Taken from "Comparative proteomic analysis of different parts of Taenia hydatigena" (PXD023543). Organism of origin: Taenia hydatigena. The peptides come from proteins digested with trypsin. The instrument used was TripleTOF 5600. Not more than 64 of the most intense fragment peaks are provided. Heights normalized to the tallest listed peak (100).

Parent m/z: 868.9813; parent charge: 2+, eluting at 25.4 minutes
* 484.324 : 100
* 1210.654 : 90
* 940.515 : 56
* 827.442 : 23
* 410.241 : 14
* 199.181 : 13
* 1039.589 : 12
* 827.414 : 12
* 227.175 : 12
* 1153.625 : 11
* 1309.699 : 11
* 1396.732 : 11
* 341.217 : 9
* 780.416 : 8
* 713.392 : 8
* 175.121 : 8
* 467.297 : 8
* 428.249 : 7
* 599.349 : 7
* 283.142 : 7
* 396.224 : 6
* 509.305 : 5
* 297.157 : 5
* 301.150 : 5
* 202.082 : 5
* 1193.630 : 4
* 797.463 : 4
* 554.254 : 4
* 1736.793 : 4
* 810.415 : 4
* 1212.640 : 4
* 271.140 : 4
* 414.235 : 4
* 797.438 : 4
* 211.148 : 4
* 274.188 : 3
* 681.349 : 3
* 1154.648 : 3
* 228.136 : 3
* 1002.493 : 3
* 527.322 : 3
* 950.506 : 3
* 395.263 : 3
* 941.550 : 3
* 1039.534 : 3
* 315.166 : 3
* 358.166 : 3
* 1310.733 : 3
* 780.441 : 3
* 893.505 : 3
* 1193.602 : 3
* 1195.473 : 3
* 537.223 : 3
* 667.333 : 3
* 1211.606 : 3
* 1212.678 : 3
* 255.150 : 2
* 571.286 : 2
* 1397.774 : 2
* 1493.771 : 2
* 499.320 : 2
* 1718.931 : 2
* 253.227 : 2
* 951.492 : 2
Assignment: LINSVGNVINNDPIVR (very strong)
Formula: C75H129N23O24
Theoretical neutral mass: 1735.9581 Da
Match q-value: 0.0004
Residues whose order the peaks leave open: P13-I14
Annotated peaks:
| m/z | ion |
|---|---|
| 175.12 | y1 |
| 199.18 | a2 |
| 202.08 | internal-NS |
| 227.18 | b2 |
| 228.14 | internal-IN |
| 271.14 | internal-VGN |
| 274.19 | y2 |
| 283.14 | internal-NSV-H2O |
| 297.16 | internal-INS-H2O |
| 301.15 | internal-NSV |
| 315.17 | internal-INS |
| 341.22 | b3 |
| 410.24 | b4-H2O |
| 414.24 | internal-INSV |
| 428.25 | b4 |
| 467.30 | y4-NH3 |
| 484.32 | y4 |
| 499.32 | a5 |
| 509.31 | b5-H2O |
| 527.32 | b5 |
| 599.35 | y5 |
| 681.35 | b7-NH3 |
| 713.39 | y6 |
| 780.42 | b8-NH3 |
| 797.46 | b8 |
| 810.42 | y7-NH3 |
| 827.44 | y7 |
| 893.51 | b9-NH3 |
| 940.52 | y8 |
| 1039.59 | y9 |
| 1153.63 | y10 |
| 1193.63 | y11-NH3 |
| 1210.65 | y11 |
| 1309.70 | y12 |
| 1396.73 | y13 |
| 1493.77 | y14-NH3 |